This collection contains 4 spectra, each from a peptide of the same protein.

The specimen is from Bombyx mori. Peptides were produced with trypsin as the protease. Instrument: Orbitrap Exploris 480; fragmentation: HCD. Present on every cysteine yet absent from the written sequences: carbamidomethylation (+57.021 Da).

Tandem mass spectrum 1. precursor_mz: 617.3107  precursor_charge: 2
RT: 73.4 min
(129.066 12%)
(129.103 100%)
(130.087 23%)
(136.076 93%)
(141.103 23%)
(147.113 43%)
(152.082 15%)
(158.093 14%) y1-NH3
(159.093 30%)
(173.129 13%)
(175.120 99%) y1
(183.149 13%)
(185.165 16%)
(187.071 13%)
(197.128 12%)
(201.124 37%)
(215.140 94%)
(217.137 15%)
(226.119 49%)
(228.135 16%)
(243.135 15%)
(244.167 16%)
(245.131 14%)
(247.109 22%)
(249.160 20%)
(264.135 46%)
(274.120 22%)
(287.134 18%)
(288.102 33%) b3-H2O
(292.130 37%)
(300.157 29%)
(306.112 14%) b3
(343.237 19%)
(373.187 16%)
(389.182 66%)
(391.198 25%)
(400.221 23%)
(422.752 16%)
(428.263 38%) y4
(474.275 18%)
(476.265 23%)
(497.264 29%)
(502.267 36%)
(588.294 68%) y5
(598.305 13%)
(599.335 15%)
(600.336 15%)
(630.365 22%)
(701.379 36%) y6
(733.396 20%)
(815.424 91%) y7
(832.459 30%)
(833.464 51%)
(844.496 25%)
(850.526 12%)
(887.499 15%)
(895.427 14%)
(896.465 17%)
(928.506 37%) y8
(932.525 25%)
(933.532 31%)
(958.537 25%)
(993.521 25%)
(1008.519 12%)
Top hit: SSMLNICPVGR
Probability correct: 0.99

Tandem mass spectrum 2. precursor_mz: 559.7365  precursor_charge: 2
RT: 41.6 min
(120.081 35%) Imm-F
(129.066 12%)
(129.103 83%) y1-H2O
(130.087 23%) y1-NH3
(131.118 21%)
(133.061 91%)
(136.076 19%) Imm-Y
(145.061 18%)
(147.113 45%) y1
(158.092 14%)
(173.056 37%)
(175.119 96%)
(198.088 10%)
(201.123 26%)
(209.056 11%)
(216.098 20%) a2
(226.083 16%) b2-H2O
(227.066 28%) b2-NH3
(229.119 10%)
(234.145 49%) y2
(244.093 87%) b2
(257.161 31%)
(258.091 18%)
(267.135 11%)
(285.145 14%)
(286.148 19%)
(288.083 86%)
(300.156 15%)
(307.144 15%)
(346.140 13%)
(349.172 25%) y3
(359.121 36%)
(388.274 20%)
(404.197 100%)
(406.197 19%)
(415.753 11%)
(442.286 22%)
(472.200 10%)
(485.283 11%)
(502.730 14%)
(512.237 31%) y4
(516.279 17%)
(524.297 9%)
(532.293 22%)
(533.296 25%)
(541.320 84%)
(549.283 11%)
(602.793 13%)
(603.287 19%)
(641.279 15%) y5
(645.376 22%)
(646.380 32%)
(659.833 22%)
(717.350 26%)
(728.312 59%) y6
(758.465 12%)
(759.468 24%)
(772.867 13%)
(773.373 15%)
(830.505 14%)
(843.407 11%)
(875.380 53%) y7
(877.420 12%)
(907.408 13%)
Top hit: DQFSEYDSK
Probability correct: 0.99

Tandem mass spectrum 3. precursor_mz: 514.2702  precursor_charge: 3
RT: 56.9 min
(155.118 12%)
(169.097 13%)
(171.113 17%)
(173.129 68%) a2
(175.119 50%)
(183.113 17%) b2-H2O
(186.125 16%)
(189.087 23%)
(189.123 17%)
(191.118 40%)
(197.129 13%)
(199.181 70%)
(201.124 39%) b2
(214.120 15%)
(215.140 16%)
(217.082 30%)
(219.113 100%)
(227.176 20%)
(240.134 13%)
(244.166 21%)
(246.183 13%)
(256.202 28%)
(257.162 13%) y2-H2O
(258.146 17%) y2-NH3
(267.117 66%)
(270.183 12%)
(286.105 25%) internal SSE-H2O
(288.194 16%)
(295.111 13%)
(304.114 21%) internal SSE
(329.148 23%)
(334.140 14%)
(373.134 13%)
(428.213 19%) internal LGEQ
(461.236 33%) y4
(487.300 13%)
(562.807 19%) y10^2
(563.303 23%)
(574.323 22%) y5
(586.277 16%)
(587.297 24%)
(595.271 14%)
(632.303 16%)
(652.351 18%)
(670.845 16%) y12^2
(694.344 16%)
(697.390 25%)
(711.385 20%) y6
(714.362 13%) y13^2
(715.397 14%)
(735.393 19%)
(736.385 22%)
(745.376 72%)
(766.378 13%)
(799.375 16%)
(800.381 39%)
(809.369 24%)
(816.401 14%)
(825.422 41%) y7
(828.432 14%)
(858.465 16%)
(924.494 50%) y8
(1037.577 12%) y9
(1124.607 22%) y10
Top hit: LSSESIVNHLGEQK
Probability correct: 0.99

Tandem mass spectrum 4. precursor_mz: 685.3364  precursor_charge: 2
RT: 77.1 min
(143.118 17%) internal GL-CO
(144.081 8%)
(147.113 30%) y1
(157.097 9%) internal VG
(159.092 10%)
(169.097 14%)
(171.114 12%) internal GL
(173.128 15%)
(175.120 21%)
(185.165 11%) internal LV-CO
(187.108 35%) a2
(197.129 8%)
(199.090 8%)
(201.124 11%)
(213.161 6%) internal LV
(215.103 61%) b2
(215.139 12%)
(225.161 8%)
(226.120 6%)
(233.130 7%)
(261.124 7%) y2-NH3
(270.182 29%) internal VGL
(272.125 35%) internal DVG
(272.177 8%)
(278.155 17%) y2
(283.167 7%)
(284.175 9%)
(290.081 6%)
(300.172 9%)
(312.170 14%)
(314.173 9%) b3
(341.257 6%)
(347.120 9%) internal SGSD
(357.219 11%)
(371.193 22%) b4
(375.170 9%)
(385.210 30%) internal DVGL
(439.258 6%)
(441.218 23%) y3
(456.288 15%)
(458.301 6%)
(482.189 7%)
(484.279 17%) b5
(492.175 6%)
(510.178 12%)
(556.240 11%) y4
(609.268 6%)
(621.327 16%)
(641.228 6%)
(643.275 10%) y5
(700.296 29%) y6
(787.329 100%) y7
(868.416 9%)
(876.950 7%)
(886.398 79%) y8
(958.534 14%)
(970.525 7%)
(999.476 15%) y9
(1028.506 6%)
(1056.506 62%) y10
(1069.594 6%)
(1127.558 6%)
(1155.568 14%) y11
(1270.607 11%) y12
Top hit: VDVGLVSGSDYMK
Probability correct: 0.99

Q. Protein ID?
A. Phosphomannomutase (101737280, A0A8R2AK13).

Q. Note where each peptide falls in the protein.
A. VDVGLVSGSDYMK (40-52), LSSESIVNHLGEQK (84-97), SSMLNICPVGR (126-136), DQFSEYDSK (144-152).

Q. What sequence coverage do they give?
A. covered=47; length=250 residues; coverage=19%